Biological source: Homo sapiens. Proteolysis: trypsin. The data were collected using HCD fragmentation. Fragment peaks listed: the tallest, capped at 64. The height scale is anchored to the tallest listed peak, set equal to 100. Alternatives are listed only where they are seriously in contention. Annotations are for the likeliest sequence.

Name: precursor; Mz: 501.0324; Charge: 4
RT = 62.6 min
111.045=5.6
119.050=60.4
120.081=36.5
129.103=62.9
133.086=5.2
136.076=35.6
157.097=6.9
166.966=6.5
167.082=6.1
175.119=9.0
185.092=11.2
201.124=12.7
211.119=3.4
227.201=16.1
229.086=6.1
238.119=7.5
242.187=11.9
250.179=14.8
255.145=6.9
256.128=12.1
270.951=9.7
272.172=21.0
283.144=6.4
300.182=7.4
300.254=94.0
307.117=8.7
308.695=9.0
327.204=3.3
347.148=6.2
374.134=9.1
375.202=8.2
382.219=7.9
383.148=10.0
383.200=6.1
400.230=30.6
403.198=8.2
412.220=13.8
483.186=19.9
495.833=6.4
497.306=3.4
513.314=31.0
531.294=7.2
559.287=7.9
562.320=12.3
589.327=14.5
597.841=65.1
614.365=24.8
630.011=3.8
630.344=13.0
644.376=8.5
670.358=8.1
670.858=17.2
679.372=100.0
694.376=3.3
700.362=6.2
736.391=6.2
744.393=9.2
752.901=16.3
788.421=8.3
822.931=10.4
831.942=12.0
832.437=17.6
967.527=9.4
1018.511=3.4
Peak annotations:
y1: 175.119
y2: 272.172
y3: 400.230
y4: 513.314
y5: 614.365
y8: 967.527
y9++: 562.320
y10++: 597.841
y11++: 679.372
y12++: 752.901
y13++: 788.421
y14++: 831.942
y16+++: 630.011
b2: 242.187
b5: 497.306
b6: 644.376
b11++: 630.344
b12++: 694.376
y2-NH3: 255.145
y3-H2O: 382.219
y3-NH3: 383.200
y10-NH3++: 589.327
y11-H2O++: 670.358
y11-NH3++: 670.858
y12-NH3++: 744.393
y14-H2O++: 822.931
b13-NH3++: 736.391
internal PS-CO: 157.097
internal PS-H2O: 167.082
internal PS: 185.092
internal PSA-H2O: 238.119
internal PSA: 256.128
internal PSAF: 403.198
F immonium: 120.081
Y immonium: 136.076
y14++ isotope: 832.437
Proposed peptide: IKPSAFYARPQQTIQPR
Posterior probability: 99%
Modified residues: none
Elemental formula: C91H145N27O24
Theoretical neutral mass: 2000.0956 Da
Precursor mass error: +2.5 ppm
Explained intensity: 59%
Backbone bonds with an ion: 15 of 16
Protein's organism: Homo sapiens
Order not fixed by the main ion series: P10-Q11